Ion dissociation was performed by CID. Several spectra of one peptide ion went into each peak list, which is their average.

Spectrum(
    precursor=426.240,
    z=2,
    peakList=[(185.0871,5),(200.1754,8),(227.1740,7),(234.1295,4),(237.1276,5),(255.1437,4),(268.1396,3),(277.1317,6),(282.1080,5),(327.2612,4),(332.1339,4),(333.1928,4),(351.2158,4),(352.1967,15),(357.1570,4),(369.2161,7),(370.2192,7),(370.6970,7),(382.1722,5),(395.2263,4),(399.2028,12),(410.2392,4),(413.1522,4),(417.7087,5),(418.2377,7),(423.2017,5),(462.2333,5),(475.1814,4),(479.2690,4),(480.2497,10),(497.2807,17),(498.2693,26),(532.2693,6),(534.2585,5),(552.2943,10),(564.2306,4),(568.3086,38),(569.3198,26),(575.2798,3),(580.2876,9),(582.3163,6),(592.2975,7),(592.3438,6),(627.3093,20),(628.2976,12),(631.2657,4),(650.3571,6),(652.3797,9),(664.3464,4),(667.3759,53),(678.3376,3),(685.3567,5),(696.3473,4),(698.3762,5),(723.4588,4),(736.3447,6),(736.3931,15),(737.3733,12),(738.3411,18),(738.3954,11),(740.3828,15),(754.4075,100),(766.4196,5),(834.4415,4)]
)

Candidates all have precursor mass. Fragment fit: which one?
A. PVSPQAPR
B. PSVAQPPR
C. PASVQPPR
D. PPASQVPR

B, sequence PSVAQPPR. Matched b and y ions stand at 3 for A, 7 for B, 4 for C and 2 for D.

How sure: 99%
Peaks accounted for: b2 = 185.0871, y2-NH3 = 255.1437, y3-NH3 = 352.1967, y3 = 369.2161, y4-H2O = 479.2690, y4-NH3 = 480.2497, y4 = 497.2807, a6 = 552.2943, y5 = 568.3086, y5 iso1 = 569.3198, b6 = 580.2876, y6-NH3 = 650.3571, y6 = 667.3759, y7-H2O = 736.3931, y7-NH3 = 737.3733, y7 = 754.4075